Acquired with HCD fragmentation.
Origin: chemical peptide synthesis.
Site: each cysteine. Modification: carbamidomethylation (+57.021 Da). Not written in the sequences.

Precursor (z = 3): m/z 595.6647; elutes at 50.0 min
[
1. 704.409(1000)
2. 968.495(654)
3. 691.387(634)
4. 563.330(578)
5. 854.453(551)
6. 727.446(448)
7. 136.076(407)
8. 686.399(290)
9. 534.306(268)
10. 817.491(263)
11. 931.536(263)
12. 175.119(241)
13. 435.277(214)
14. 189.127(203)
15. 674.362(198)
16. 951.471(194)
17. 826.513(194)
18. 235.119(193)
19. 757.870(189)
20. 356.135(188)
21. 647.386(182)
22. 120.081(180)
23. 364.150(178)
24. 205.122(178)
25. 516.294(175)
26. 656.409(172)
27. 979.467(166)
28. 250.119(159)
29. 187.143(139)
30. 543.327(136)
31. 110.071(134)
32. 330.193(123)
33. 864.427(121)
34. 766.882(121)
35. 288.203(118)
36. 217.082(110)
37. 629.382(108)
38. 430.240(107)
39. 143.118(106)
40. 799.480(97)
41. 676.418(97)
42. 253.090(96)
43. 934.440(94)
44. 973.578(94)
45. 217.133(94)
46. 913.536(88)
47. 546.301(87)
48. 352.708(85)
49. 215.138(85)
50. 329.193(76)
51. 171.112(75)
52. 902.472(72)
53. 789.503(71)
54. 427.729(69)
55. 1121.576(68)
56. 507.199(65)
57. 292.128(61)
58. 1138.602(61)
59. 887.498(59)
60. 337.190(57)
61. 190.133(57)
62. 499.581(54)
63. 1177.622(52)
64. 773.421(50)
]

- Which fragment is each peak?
  110.07 [imm H], 120.08 [imm F], 136.08 [imm Y], 143.12 [LG-CO internal], 171.11 [LG internal], 175.12 [y1], 235.12 [b2], 288.20 [y2], 292.13 [YQ internal], 330.19 [b3-H2O], 352.71 [b7(2+)], 427.73 [y6(2+)], 516.29 [b5-H2O], 534.31 [b5], 546.30 [y4-NH3], 563.33 [y4], 629.38 [b6-H2O], 647.39 [b6], 674.36 [y5-NH3], 676.42 [a7], 686.40 [b7-H2O], 691.39 [y5], 704.41 [b7], 789.50 [a8], 799.48 [b8-H2O], 817.49 [b8], 854.45 [y6], 931.54 [b9], 951.47 [y7-NH3], 968.50 [y7], 1121.58 [y9-NH3], 1138.60 [y9]

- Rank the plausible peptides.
  HPLSVLGINYQQFLR
Certainty: firm